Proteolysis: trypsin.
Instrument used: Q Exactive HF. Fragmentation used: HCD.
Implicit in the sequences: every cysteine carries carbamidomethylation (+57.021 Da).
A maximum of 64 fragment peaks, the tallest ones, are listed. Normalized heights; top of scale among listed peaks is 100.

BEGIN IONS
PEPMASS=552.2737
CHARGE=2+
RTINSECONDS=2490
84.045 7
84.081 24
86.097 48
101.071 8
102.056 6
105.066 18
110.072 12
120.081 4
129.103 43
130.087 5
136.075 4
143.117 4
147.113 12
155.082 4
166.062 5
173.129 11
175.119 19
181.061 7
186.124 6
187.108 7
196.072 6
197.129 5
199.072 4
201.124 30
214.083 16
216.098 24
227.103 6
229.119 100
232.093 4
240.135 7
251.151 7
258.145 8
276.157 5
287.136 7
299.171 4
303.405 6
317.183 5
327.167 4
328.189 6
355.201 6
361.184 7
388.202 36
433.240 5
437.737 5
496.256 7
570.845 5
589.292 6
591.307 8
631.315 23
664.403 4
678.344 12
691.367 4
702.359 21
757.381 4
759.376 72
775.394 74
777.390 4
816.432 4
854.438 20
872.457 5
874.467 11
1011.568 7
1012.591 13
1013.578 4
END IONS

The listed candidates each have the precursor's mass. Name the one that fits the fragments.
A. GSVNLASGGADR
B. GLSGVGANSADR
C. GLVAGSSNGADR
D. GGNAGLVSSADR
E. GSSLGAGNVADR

Best fit: E
b and y ion matches: 2 for A, 3 for B, 2 for C, 2 for D and 7 for E.

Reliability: 99%
Fragment annotation: y8 (759.376) | imm. L/I (86.097) | y6 (631.315) | y7 (702.359) | y1 (175.119) | b3-H2O (214.083) | SLG internal (258.145) | SLG-H2O internal (240.135) | y3 (361.184) | y9 (872.457) | LGAG internal (299.171) | b3 (232.093) | b4-H2O (327.167)